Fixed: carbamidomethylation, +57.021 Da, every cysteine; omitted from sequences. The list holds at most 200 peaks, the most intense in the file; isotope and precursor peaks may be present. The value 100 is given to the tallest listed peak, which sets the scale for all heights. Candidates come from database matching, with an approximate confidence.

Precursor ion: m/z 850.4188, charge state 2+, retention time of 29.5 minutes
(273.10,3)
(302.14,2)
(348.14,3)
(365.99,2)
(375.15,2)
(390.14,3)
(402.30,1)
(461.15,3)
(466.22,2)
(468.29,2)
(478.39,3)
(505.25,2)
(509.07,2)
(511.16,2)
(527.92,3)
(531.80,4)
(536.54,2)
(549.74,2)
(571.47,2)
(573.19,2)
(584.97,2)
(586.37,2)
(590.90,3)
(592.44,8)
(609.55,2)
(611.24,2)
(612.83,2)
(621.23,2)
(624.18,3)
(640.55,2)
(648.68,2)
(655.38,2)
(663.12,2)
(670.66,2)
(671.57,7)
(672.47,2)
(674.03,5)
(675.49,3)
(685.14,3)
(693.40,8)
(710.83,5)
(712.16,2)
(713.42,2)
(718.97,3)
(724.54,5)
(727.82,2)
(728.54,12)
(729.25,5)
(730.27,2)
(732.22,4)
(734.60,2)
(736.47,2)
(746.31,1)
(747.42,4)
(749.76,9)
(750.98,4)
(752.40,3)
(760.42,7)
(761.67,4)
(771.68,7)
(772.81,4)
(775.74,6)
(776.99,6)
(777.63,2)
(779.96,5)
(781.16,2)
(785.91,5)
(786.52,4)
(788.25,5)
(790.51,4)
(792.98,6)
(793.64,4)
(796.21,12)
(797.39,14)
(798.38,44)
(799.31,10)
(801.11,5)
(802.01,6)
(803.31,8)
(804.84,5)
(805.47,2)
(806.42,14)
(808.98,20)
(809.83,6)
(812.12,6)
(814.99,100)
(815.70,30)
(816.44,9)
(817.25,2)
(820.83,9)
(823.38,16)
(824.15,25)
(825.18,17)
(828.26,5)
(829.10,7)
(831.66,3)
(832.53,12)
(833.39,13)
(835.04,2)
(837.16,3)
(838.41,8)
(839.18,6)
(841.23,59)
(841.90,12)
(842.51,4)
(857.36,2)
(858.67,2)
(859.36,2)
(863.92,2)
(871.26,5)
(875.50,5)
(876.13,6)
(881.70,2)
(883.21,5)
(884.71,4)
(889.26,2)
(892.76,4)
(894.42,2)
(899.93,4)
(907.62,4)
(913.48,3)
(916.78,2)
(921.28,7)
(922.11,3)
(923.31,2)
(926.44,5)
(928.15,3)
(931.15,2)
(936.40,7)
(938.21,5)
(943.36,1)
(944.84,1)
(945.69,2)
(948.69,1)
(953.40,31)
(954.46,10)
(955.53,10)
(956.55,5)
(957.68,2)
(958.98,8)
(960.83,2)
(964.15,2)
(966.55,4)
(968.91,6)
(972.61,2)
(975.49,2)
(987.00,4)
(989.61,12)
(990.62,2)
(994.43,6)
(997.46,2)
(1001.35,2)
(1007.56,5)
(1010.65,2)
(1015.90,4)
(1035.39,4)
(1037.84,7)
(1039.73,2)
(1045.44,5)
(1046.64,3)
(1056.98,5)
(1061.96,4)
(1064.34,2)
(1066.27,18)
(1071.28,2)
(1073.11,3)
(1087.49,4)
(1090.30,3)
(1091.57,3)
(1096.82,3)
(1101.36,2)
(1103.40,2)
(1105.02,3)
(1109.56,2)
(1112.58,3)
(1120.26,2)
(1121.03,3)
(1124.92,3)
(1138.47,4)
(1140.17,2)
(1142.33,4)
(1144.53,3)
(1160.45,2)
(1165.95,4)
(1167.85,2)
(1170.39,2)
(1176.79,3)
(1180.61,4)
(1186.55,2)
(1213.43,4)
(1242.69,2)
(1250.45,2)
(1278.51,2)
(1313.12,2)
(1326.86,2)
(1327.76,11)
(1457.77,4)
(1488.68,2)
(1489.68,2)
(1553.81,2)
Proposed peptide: EDKNFLFLTNSSER (prob. 99%)
Modifications: none
Formula: C74H114N20O26
Calculated mass: 1698.8213 Da
Precursor mass error: +1.0 ppm
Share of listed intensity explained: 17%
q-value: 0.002
Precursor neutral mass: 1698.823 Da
Ion assignments:
693.40 → y6
728.54 → y12++
729.25 → b6-H2O
747.42 → b6
806.42 → y7
841.23 → prec-H2O++
894.42 → b7
953.40 → y8
954.46 → y8 isotope
989.61 → b8-H2O
1007.56 → b8
1066.27 → y9
1091.57 → b9-NH3
1327.76 → y11

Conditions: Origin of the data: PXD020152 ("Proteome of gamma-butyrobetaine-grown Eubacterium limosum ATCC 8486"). Organism: Eubacterium limosum. Sample conditions: strain: ATCC 8486; genome: CP019962.1; material: cells; treatment: gamma-butyrobetaine as growth substrate; dose: 50 mM; medium: defined anaerobic low salt medium. Digestion of the proteins employed trypsin. Recorded on Orbitrap Fusion. Low-resolution MS/MS; allow 0.5 m/z on fragment masses.